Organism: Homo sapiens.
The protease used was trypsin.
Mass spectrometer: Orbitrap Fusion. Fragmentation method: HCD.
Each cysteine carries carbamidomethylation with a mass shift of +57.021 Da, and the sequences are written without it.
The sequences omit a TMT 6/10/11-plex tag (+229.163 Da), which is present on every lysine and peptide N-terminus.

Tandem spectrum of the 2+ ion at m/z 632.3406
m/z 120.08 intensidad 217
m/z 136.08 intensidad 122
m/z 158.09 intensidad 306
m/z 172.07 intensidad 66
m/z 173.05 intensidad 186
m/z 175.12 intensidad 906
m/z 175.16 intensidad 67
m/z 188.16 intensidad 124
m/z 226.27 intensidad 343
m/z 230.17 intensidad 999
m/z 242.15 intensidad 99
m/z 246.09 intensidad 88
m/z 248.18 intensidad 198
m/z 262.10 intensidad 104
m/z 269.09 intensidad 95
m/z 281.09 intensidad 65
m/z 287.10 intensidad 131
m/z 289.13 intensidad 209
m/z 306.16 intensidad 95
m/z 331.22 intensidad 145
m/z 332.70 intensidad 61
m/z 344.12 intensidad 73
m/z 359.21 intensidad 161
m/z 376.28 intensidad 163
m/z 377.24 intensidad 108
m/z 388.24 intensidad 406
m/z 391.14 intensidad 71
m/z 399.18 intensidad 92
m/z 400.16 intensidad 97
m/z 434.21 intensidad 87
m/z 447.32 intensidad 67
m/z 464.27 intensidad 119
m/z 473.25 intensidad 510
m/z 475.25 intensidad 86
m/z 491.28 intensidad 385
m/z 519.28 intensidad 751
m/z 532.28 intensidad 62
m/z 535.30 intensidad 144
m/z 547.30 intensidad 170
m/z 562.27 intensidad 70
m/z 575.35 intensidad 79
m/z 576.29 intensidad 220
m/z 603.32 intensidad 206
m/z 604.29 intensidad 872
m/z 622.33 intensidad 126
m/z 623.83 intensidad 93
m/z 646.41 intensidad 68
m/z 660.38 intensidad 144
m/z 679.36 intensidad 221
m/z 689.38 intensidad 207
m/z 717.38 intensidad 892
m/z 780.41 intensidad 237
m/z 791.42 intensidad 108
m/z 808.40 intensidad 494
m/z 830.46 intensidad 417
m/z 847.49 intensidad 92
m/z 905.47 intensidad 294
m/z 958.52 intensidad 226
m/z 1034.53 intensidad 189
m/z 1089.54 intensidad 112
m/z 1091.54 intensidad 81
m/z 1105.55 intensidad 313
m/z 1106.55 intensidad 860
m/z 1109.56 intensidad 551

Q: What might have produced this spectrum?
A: ENMILQMR
How sure: 99%
Other candidates: none in contention

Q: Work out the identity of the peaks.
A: y1 175.12, y2 306.16, y3 434.21, y4 547.30, y5 660.38, y6 791.42, y7 905.47, b1 359.21, b2 473.25, b3 604.29, b4 717.38, b5 830.46, b6 958.52, y1-NH3 158.09, y2-NH3 289.13, a1 331.22, a3 576.29, a4 689.38, parent-NH3 2+ 623.83, cleaved tag 230.17

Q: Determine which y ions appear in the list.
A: y1, y2, y3, y4, y5, y6 and y7.

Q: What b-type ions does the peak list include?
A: b1, b2, b3, b4, b5 and b6.